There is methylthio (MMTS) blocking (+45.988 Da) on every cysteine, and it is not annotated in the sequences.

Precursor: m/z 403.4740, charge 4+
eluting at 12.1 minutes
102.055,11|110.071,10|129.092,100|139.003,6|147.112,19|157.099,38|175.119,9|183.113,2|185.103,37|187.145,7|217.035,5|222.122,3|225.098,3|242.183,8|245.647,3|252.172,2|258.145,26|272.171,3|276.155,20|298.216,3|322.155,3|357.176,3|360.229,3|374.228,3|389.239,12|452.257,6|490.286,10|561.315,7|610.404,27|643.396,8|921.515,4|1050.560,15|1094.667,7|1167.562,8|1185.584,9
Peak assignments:
147.112  y1+ +K
276.155  y2+ +E
389.239  y3+ +I
490.286  y4+ +T
245.647  y4++
561.315  y5+ +A
1185.584  y11+
298.216  b3+ +IAL
374.228  b7++
921.515  b9+ +SS
1050.560  b10+ +E
258.145  y2-H2O+
1167.562  y11-H2O+
452.257  b9-H2O++
225.098  internal SH
102.055  imm. E
110.071  imm. H
Leading candidate: IALKPSHSSEATIEK (high)
Calculated mass: 1609.8675 Da
Mass error: -0.4 ppm
Bond coverage: 9 of 14
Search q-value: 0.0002
Order not shown by the fragments: I1-L3, P5-H7

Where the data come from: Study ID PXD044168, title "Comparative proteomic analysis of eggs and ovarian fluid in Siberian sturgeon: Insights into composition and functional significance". Sample species: Acipenser baerii. Enzyme used for proteolysis: trypsin. Acquisition was done on Orbitrap Exploris 480.